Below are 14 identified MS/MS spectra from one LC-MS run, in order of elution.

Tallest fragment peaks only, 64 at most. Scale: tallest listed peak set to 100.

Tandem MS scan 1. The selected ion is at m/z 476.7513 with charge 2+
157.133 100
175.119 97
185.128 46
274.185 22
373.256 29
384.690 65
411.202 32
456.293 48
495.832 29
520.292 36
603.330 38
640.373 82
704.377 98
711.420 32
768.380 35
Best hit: LATM[Oxidation]M[Oxidation]VVR (confident, 99%)
Order taken from the database: L1-A2, T3-M4
Peak annotations:
  157.13 a2+
  175.12 y1+
  185.13 b2+
  274.19 y2+
  373.26 y3+
  384.69 y6++
  411.20 y7-H2O++
  456.29 y4-CH4SO+
  520.29 y4+
  603.33 y5-CH4SO+
  704.38 y6-CH4SO+
  768.38 y6+

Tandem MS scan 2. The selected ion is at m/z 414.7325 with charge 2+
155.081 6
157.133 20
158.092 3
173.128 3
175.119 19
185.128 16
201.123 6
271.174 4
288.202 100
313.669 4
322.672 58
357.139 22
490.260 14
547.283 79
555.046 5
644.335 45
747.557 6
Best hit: LAPGSDLR (confident, 99%)
Order taken from the database: L1-A2, S5-D6
Peak annotations:
  155.08 PG internal
  157.13 a2+
  158.09 y1-NH3+
  175.12 y1+
  185.13 b2+
  271.17 y2-NH3+
  288.20 y2+
  313.67 y6-H2O++
  322.67 y6++
  357.14 PGSD internal
  490.26 y4+
  547.28 y5+
  644.34 y6+

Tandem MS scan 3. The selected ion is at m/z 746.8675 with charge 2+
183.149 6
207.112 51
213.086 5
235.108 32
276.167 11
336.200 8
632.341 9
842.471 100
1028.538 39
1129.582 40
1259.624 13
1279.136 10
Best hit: AYETGEPIVQETR (confident, 99%)
Order taken from the database: A1-Y2, G5-E6, P7-I8, V9-E11, T12-R13
Peak annotations:
  207.11 a2+
  235.11 b2+
  276.17 y2+
  632.34 y5+
  842.47 y7+
  1028.54 y9+
  1129.58 y10+

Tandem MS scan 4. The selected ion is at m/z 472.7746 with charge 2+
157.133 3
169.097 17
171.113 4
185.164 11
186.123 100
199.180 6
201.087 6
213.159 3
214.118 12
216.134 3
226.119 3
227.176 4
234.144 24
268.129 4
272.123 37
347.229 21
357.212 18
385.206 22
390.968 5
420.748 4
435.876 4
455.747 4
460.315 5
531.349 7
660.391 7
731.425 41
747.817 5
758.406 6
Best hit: NVAEAIISK (confident, 99%)
Order taken from the database: N1-V2, S8-K9
Peak annotations:
  171.11 VA internal
  186.12 a2+
  199.18 II-CO internal
  201.09 AE internal
  214.12 b2+
  216.13 y2-H2O+
  227.18 II internal
  234.14 y2+
  268.13 b3-NH3+
  272.12 AEA internal
  347.23 y3+
  357.21 y7-H2O++
  385.21 AEAI internal
  460.32 y4+
  531.35 y5+
  660.39 y6+
  731.43 y7+

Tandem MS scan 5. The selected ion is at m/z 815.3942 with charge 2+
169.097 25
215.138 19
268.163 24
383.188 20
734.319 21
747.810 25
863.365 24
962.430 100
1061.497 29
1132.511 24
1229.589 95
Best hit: EGITPAVVEGDSYHR (probable, 90%)
Order taken from the database: E1-T4, P5-A6, G10-R15
Peak annotations:
  169.10 PA internal
  215.14 IT internal
  268.16 PAV internal
  383.19 b4-H2O+
  734.32 y6+
  863.37 y7+
  962.43 y8+
  1061.50 y9+
  1229.59 y11+

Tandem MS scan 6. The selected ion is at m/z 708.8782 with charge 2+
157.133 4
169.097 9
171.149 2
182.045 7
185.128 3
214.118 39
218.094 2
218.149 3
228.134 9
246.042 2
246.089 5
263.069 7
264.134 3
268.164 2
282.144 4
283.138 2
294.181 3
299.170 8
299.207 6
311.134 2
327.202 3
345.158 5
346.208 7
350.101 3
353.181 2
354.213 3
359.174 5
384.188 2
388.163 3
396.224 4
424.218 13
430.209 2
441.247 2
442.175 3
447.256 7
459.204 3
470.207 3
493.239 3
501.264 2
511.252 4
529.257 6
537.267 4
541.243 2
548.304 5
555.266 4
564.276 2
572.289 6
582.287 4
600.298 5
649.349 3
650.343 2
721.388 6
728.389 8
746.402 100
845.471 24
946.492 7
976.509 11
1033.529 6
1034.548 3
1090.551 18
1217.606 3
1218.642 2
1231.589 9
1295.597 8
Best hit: AAALNMVPTTTGAAK (confident, 99%)
Order taken from the database: G12-A13, A14-K15
Peak annotations:
  157.13 AL-CO internal
  185.13 AL internal
  214.12 b3+
  218.09 NM-CO internal
  218.15 y2+
  228.13 LN internal
  246.09 NM internal
  299.17 ALN internal
  299.21 a4+
  327.20 b4+
  345.16 NMV internal
  346.21 y4+
  359.17 LNM internal
  424.22 b5-NH3+
  430.21 ALNM internal
  441.25 b5+
  447.26 y5+
  529.26 PTTTGA internal
  537.27 y11-NH3++
  548.30 y6+
  572.29 b6+
  649.35 y7+
  728.39 y8-H2O+
  746.40 y8+
  845.47 y9+
  976.51 y10+
  1090.55 y11+

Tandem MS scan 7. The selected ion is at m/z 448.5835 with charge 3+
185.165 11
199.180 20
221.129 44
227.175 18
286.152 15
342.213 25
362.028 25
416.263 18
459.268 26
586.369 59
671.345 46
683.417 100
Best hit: LIESM[Oxidation]APGIIQR (probable, 90%)
Order taken from the database: E3-A6, G8-I9, I10-R12
Peak annotations:
  199.18 a2+
  227.18 b2+
  286.15 y2-NH3+
  342.21 y6++
  416.26 y3+
  586.37 y5+
  683.42 y6+

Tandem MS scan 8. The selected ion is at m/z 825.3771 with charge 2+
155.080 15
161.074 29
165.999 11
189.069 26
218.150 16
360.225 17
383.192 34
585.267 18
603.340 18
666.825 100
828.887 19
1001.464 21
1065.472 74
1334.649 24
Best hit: GMEPGIDEAM[Oxidation]TAAAAAK (probable, 90%)
Order taken from the database: G1-M2, P4-I6, D7-M10, T11-A13, A16-K17
Peak annotations:
  155.08 PG internal
  161.07 a2+
  189.07 b2+
  218.15 y2+
  360.23 y4+
  383.19 PGID internal
  585.27 b6+
  603.34 y7+
  666.83 y14++
  1065.47 y11+

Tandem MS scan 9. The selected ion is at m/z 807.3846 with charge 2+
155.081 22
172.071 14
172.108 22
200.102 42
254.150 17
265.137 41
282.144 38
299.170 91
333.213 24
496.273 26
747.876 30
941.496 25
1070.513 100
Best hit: QAVMNPDNTFYSVK (probable, 90%)
Order taken from the database: Q1-A2, M4-N5, P6-F10, S12-K14
Peak annotations:
  172.11 a2+
  200.10 b2+
  282.14 b3-NH3+
  299.17 b3+
  333.21 y3+
  496.27 y4+
  1070.51 y9+

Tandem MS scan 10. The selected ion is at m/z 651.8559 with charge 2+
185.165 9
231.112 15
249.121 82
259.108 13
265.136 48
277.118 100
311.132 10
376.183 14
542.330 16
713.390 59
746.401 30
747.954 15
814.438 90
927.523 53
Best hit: EFVITGNGPQIK (probable, 90%)
Order taken from the database: E1-F2, G6-N7, G8-K12
Peak annotations:
  249.12 a2+
  259.11 b2-H2O+
  277.12 b2+
  376.18 b3+
  542.33 y5+
  713.39 y7+
  814.44 y8+
  927.52 y9+

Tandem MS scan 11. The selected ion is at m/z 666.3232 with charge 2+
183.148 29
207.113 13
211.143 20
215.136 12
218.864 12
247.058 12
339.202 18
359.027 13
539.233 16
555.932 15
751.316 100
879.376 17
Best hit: ELPIQPDFC[Carbamidomethyl]GR (probable, 90%)
Order taken from the database: E1-I4, P6-D7, F8-R11
Peak annotations:
  183.15 LP-CO internal
  211.14 LP internal
  215.14 a2+
  339.20 PIQ internal
  539.23 y4+
  751.32 y6+
  879.38 y7+

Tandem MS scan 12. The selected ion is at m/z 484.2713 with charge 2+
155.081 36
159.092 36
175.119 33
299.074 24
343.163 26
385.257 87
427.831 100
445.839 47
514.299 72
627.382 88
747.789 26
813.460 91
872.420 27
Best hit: GPWLEPLR (confident, 99%)
Order taken from the database: G1-P2, P6-L7
Peak annotations:
  155.08 b2+
  159.09 imm W
  175.12 y1+
  385.26 y3+
  514.30 y4+
  627.38 y5+
  813.46 y6+

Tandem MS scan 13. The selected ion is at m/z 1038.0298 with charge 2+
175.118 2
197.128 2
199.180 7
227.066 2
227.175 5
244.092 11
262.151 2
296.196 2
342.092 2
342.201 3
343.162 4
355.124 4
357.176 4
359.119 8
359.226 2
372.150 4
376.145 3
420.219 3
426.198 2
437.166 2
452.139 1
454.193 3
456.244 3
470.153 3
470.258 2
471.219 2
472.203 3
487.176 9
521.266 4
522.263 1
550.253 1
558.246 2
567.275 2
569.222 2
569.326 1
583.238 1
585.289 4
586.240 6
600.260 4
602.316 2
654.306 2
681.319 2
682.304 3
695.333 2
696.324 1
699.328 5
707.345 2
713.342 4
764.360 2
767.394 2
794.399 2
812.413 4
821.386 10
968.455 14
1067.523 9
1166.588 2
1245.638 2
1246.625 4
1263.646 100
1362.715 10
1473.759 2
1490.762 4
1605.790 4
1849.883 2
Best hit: LIDQDQVPVVFGGWTSASR (confident, 99%)
Order taken from the database: S16-A17
Peak annotations:
  175.12 y1+
  197.13 VP internal
  199.18 a2+
  227.18 b2+
  244.09 DQ internal
  262.15 y2+
  296.20 VPV internal
  342.20 b3+
  343.16 DQV internal
  357.18 IDQ internal
  359.12 DQD internal
  372.15 QDQ internal
  420.22 y4+
  470.26 b4+
  471.22 QDQV internal
  472.20 IDQD internal
  487.18 DQDQ internal
  521.27 y5+
  567.28 b5-H2O+
  585.29 b5+
  695.33 b6-H2O+
  696.32 b6-NH3+
  707.35 y6+
  713.34 b6+
  764.36 y7+
  794.40 b7-H2O+
  812.41 b7+
  821.39 y8+
  968.46 y9+
  1067.52 y10+
  1166.59 y11+
  1245.64 y12-H2O+
  1246.63 y12-NH3+
  1263.65 y12+
  1362.72 y13+
  1473.76 y14-NH3+
  1490.76 y14+
  1605.79 y15+

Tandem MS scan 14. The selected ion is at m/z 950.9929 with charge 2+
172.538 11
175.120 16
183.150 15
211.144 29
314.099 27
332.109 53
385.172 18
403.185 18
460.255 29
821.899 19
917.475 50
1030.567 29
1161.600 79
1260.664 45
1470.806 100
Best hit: ESDVPIVMLTALGDVADR (probable, 90%)
Order taken from the database: E1-D3, P5-I6, T10-D14, V15-D17
Peak annotations:
  175.12 y1+
  183.15 PI-CO internal
  211.14 PI internal
  314.10 b3-H2O+
  332.11 b3+
  460.26 y4+
  917.48 y9+
  1030.57 y10+
  1161.60 y11+
  1260.66 y12+
  1470.81 y14+

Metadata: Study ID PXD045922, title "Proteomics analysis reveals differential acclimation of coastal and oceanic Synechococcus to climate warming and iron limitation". Recorded for this sample: organism: Synechococcus sp; material: cells; medium: Aquil synthetic seawater. Digested with trypsin. Spectra from Q Exactive.